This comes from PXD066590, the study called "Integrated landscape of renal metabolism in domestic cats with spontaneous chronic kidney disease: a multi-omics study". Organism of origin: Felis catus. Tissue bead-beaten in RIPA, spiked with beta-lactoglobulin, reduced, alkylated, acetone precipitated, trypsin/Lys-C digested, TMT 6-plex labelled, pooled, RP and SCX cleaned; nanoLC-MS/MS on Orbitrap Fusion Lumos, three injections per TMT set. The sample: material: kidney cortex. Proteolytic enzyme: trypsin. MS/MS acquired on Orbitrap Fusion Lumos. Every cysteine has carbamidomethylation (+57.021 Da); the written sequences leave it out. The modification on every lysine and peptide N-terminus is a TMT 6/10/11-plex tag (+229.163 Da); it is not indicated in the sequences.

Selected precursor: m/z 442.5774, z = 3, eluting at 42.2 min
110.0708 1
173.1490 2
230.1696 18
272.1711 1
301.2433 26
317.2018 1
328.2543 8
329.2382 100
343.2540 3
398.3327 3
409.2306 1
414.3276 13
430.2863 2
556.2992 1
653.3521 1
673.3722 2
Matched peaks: 272.1711 is y2; 409.2306 is y3; 556.2992 is y4; 653.3521 is y5; 317.2018 is b1; 430.2863 is b2; 673.3722 is b4; 110.0708 is immonium H; 230.1696 is cleaved tag
Possible peptides:
1) SLQDPFHPR | 90%
Mods: only the fixed ones | Elemental formula: C57[13C]4H93N16[15N]O16 | Theoretical neutral mass: 1324.7091 Da | Share of listed intensity explained: 16% | Backbone bonds with an ion: 6 of 8 | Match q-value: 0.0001